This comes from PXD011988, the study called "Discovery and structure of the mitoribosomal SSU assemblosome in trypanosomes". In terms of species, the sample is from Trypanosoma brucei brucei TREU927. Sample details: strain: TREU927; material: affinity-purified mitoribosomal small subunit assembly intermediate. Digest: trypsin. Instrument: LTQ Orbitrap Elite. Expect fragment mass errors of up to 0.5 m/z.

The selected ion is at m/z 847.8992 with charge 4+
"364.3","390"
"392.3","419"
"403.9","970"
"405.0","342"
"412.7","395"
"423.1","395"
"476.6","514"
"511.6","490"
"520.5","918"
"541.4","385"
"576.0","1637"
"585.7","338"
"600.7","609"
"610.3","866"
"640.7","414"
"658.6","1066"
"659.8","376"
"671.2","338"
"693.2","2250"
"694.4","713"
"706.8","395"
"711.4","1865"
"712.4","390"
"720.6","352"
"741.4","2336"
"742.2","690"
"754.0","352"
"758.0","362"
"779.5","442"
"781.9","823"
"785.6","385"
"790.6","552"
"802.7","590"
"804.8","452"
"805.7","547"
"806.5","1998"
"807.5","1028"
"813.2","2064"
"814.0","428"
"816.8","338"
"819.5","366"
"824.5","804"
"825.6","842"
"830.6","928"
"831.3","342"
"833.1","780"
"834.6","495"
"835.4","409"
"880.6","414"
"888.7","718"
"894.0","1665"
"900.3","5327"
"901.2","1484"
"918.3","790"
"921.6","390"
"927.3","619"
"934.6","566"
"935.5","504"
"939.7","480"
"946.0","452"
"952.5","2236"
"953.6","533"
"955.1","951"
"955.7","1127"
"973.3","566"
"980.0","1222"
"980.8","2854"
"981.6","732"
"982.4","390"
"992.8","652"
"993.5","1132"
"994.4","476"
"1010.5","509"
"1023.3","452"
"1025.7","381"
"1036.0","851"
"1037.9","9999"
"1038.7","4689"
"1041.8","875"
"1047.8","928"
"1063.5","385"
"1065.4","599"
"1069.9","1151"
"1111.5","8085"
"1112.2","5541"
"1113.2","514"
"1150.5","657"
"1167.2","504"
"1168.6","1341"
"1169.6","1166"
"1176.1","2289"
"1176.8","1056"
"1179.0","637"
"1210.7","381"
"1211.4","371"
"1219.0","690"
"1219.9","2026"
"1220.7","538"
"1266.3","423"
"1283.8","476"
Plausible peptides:
1. C(+57.02)AC(+57.02)FATLQSEFDC(+57.02)PDFETLASLLVHTVEK - 0.90
PTMs: carbamidomethylation on C1, carbamidomethylation on C3 and carbamidomethylation on C13
Formula: C148H226N36O49S3
Monoisotopic mass: 3387.5462 Da
Bond coverage: 12 of 28
Measured neutral mass: 3387.568 Da
Order taken from the database: C1-C3, F4-A5, P14-A20, S21-L22, L23-K29
Peak assignments: 825.6 = y7, 1025.7 = y9, 900.3 = y16 2+, 980.0 = y17 2+, 1037.9 = y18 2+, 1111.5 = y19 2+, 741.4 = y19 3+, 1176.1 = y20 2+, 813.2 = y21 3+, 392.3 = b3, 610.3 = b5, 711.4 = b6, 824.5 = b7, 952.5 = b8, 520.5 = b9 2+, 1168.6 = b10, 658.6 = b11 2+, 806.5 = b7-H2O, 364.3 = a3, 807.5 = b7-H2O isotope, 953.6 = b8 isotope, 1169.6 = b10 isotope